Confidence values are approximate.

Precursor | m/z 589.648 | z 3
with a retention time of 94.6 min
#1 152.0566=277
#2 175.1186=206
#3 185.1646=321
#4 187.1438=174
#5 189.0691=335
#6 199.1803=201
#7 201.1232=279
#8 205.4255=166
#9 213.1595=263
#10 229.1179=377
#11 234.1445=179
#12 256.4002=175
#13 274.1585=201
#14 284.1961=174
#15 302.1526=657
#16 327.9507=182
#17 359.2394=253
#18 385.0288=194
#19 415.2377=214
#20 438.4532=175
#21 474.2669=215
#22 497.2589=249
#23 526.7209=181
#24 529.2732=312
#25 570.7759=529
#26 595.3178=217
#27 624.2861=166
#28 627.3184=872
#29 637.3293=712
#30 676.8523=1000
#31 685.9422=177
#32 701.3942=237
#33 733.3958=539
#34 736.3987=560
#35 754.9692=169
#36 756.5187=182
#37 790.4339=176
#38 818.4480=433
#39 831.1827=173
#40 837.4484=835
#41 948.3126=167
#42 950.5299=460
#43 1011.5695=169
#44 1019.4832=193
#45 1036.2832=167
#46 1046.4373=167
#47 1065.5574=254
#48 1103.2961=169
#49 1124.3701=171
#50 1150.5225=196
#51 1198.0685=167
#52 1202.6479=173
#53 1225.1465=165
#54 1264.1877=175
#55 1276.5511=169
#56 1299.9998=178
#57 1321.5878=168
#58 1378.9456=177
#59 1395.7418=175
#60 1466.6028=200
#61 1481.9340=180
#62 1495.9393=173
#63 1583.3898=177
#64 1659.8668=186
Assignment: MGIIVLM(+15.99)DIVHSHASK, 0.99
Mods: oxidation on M7
Monoisotopic mass: 1765.9219 Da
Matched intensity: 35%
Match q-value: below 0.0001
Protein match: 1,4-alpha-glucan branching enzyme (CHLRE_10g444700v5, A0A2K3DAR1)
Protein positions: 405-420
Organism: Chlamydomonas reinhardtii
Ion assignments: 189.0691 (b2); 234.1445 (y2); 274.1585 (a3); 284.1961 (internal GII); 302.1526 (b3); 415.2377 (b4); 497.2589 (y9++); 529.2732 (y5); 570.7759 (y10++); 595.3178 (y11-CH4SO++); 627.3184 (y11++); 676.8523 (y12++); 701.3942 (y13-CH4SO++); 733.3958 (y13++); 818.4480 (y15++)
Another precursor seems to contribute: IDITVYDALR, 2+, precursor 589.82. Ions: 175.1186 (y1); 229.1179 (b2); 359.2394 (y3); 474.2669 (y4); 637.3293 (y5); 736.3987 (y6); 837.4484 (y7); 950.5299 (y8); 1065.5574 (y9)

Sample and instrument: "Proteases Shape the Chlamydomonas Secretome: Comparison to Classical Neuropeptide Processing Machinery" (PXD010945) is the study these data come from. The sample under study is from Chlamydomonas reinhardtii. Sample conditions: material: soluble secretome of mating gametes; extract: SDS-PAGE gel slice, tryptic digest. The peptides come from proteins digested with trypsin. Instrument of acquisition: Orbitrap Fusion.